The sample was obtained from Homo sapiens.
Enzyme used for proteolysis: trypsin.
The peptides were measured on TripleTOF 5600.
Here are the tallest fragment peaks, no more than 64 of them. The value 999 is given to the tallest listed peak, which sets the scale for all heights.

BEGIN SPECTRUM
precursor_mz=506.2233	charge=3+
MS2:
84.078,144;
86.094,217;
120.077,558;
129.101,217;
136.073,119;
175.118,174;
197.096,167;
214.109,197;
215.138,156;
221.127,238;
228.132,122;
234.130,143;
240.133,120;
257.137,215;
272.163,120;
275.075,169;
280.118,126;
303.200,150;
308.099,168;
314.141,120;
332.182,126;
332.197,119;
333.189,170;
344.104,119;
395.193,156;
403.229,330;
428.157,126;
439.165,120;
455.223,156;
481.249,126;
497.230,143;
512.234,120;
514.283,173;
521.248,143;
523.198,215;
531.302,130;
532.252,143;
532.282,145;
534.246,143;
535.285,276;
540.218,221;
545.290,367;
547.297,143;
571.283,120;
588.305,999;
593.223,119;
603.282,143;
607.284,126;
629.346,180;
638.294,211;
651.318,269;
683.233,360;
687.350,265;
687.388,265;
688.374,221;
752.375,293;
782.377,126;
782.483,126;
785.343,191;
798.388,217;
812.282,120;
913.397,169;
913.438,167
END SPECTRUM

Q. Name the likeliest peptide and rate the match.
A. TFC(cam)NC(cam)FVGQAGQK
Confidence: 99%
Not ruled out: n/a

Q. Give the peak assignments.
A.
332.197  y3
403.229  y4
588.305  y6
687.388  y7
523.198  b4
683.233  b5
571.283  y6-NH3
812.282  b6-H2O
221.127  a2

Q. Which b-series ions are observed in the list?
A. b4 and b5.

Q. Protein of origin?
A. Phospholipase A-2-activating protein (PLAA, Q9Y263), residues 662 to 674.

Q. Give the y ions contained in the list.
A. y3, y4, y6 and y7.

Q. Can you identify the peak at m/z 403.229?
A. The ion y4 gives the peak at m/z 403.229; it corresponds to the last 4 residues (AGQK), charge 1+.